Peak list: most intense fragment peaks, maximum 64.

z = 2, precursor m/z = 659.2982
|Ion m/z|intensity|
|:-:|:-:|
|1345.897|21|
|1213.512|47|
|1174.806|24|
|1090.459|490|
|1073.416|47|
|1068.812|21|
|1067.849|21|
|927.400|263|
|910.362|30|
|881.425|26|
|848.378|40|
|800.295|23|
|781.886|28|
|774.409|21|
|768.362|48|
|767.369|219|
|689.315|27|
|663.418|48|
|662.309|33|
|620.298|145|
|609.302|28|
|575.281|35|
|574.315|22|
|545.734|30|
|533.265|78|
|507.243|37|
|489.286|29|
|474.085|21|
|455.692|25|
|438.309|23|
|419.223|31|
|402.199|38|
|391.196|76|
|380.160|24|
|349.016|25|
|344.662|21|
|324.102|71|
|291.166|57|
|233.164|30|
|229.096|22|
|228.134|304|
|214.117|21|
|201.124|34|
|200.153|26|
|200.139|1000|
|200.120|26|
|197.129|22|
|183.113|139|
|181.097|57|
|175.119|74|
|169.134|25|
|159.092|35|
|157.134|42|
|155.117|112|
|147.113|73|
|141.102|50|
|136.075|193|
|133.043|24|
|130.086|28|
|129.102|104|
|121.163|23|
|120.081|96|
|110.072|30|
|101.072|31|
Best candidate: NIYC[Carbamidomethyl]FSNQSGK
Certainty: 99%
Modifications: carbamidomethylation on C4
Precursor mass error: -0.1 ppm
Matched intensity: 69%
Cleavages seen: 8 of 10
Observed mass: 1316.582 Da
Residues whose order the peaks leave open: N1-I2, S9-G10
Fragment annotation:
| m/z | ion |
|---|---|
| 101.072 | imm(Q) |
| 120.081 | imm(F) |
| 129.102 | y1-H2O |
| 130.086 | y1-NH3 |
| 133.043 | imm(C(cam)) |
| 136.075 | imm(Y) |
| 147.113 | y1 |
| 200.139 | a2 |
| 228.134 | b2 |
| 291.166 | y3 |
| 324.102 | YC[Carbamidomethyl] internal |
| 391.196 | b3 |
| 402.199 | y4-NH3 |
| 419.223 | y4 |
| 455.692 | y8-NH3++ |
| 533.265 | y5 |
| 545.734 | y9++ |
| 620.298 | y6 |
| 767.369 | y7 |
| 910.362 | y8-NH3 |
| 927.400 | y8 |
| 1090.459 | y9 |

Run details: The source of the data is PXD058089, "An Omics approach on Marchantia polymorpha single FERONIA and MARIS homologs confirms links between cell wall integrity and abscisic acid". Sample: Marchantia polymorpha. Sample conditions: run type: fraction series; material: thallus with rhizoids; pooled conditions: Tak-1, Tak-2, Mpfer-1, Mpmri-1; extract: strong cation exchange fractionation; fraction: SCX fraction 7. The proteins had been digested by trypsin. Data were collected with HCD fragmentation on Q Exactive Plus.